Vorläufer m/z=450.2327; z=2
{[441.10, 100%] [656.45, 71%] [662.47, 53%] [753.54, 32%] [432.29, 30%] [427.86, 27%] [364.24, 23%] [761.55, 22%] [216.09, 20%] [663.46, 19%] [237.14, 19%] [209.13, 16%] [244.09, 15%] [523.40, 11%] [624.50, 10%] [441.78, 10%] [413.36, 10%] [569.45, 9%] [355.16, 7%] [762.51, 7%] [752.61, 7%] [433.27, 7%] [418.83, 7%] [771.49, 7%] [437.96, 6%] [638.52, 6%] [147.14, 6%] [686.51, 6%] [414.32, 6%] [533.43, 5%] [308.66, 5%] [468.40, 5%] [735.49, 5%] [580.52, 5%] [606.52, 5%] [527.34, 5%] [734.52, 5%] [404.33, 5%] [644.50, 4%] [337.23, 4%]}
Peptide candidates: {"[+57.0215]-DASTLAHK": "leaning, 80%", "D[+57.0215]ASTLAHK": "doubtful, 5%"}
These differ only in where the modification sits.
Protein match: Alkyl hydroperoxide reductase C (ahpC, P0A0B5)
Organism: Staphylococcus aureus
Observed mass: 898.451 Da
Ion assignments under the best match: {"147.14": "y1", "355.16": "y3", "468.40": "y4", "569.45": "y5", "656.45": "y6", "364.24": "y7++", "244.09": "b2", "432.29": "b4", "753.54": "b7", "337.23": "y3-H2O", "638.52": "y6-H2O", "527.34": "b5-H2O", "735.49": "b7-H2O", "216.09": "a2", "404.33": "a4", "441.10": "precursor-H2O++", "433.27": "b4 isotope"}

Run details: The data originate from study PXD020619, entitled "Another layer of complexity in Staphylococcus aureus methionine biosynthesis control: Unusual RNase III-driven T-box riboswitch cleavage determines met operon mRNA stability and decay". The sample analysed here came from Staphylococcus aureus subsp. aureus str. Newman. Protein cleavage by trypsin. Spectra were acquired by CID fragmentation. The fragment scans are low resolution (about ±0.5 m/z).